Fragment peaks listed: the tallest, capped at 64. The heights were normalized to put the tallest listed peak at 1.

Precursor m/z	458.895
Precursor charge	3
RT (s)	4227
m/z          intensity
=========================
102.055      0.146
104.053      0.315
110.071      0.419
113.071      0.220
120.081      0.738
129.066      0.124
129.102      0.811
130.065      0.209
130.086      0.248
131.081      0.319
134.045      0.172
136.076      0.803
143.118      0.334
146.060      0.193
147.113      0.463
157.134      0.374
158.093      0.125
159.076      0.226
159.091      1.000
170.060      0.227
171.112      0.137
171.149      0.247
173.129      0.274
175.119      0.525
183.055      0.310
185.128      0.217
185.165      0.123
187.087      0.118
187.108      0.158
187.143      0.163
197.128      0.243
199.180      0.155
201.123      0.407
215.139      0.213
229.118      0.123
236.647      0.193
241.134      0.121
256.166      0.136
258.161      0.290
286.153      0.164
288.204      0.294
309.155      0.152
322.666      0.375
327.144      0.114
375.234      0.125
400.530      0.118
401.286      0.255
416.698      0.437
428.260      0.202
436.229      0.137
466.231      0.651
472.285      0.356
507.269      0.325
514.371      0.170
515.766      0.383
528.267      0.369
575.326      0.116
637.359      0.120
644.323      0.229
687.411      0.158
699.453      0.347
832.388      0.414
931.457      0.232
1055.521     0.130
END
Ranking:
* GTWVVGMHAFNR	secure, 99%
Modified residues: none
Formula: C62H91N19O15S
Monoisotopic mass: 1373.6663 Da
Bonds covered: 8 of 11
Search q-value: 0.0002
Precursor neutral mass: 1373.663 Da
Matched peaks: imm. M (104.053), imm. H (110.071), imm. F (120.081), a2 (131.081), y1-NH3 (158.093), b2 (159.076), imm. W (159.091), y1 (175.119), VVG internal (256.166), y5++ (322.666), b3-H2O (327.144), y7++ (416.698), y3 (436.229), y8++ (466.231), y4 (507.269), y9++ (515.766), y5 (644.323), y7 (832.388), y8 (931.457)

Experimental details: Proteolysis: trypsin.